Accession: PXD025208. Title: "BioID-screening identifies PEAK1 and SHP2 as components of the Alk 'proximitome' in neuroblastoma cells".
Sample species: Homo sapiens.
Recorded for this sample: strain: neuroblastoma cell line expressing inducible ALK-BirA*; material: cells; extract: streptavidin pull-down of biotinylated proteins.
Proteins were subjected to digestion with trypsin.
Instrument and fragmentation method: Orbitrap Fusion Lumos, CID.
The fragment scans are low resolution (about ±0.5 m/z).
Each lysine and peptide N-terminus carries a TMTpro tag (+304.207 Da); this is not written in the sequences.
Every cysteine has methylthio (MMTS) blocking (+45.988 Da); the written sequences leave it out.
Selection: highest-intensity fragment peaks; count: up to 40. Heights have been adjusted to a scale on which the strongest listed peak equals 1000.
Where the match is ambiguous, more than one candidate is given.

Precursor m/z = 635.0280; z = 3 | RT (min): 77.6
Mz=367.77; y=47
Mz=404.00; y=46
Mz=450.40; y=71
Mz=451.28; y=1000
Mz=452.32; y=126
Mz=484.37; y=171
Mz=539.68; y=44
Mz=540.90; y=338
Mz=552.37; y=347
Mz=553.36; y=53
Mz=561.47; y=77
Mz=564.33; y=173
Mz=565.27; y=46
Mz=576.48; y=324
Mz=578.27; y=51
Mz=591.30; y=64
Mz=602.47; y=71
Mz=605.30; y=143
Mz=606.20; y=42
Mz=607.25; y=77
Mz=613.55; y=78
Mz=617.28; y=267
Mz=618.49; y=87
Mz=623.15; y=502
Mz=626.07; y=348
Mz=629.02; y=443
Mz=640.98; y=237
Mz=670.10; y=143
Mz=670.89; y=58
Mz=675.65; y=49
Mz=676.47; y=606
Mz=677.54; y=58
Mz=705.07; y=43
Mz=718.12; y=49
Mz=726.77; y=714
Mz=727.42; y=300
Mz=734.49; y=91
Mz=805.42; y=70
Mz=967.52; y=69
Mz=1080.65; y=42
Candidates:
1) QYEELLAEATK: 99%
Calculated mass: 1902.0595 Da
Precursor mass error: +1.4 ppm
Matched intensity: 71%
Cleavages seen: 6 of 10
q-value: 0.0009
Measured neutral mass: 1902.062 Da
Fragment assignments:
y1 +K 451.28
y2 +T 552.37
y3 +A 623.15
b5 967.52
b5^2 484.37
b6 +L 1080.65
b6^2 540.90
b7^2 +A 576.48
b8^2 +E 640.98
b9^2 +A 676.47
b10^2 +T 726.77
y3-H2O 605.30
y4-H2O 734.49
y5-H2O 805.42
b2-H2O 578.27
p-H2O^3 629.02
y1 13C 452.32
y2 13C 553.36
y3-H2O 13C 606.20